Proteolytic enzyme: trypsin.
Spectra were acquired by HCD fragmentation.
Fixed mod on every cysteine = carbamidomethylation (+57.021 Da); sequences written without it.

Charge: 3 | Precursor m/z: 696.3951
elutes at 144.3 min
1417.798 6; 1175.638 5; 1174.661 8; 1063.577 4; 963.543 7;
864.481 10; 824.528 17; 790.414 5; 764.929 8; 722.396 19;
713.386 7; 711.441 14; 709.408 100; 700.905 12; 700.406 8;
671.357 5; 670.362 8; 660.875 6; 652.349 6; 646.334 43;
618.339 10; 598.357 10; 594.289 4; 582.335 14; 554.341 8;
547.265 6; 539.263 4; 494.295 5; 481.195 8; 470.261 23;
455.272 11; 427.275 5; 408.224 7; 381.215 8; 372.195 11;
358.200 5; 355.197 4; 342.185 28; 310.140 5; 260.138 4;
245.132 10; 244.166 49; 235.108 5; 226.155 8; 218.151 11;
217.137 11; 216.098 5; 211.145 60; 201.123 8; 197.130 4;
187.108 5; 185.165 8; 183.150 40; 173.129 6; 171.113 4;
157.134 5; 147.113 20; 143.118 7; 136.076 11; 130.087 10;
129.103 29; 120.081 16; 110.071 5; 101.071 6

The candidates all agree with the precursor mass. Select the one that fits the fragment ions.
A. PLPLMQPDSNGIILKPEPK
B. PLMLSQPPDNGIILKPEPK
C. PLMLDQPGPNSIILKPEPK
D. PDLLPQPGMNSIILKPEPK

Best fit: B

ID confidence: 99%
What each peak is: 101.071: imm. Q, 129.103: y1-H2O, 130.087: y1-NH3, 143.118: int GI-CO, 147.113: y1, 171.113: int GI, 173.129: int LS-CO, 183.150: a2, 187.108: y3²⁺, 201.123: int LS, 211.145: b2, 216.098: int SQ, 217.137: int LM-CO, 226.155: y2-H2O, 244.166: y2, 245.132: int LM, 310.140: int PPD, 342.185: b3, 355.197: y3-H2O, 427.275: a4, 455.272: b4, 470.261: y4, 594.289: int PPDNGI, 598.357: y5, 652.349: b6-H2O, 660.875: y12²⁺, 670.362: b6, 700.406: y13-H2O²⁺, 700.905: y13-H2O²⁺ iso1, 709.408: y13²⁺, 711.441: y6, 764.929: y14-NH3²⁺, 824.528: y7, 1417.798: y13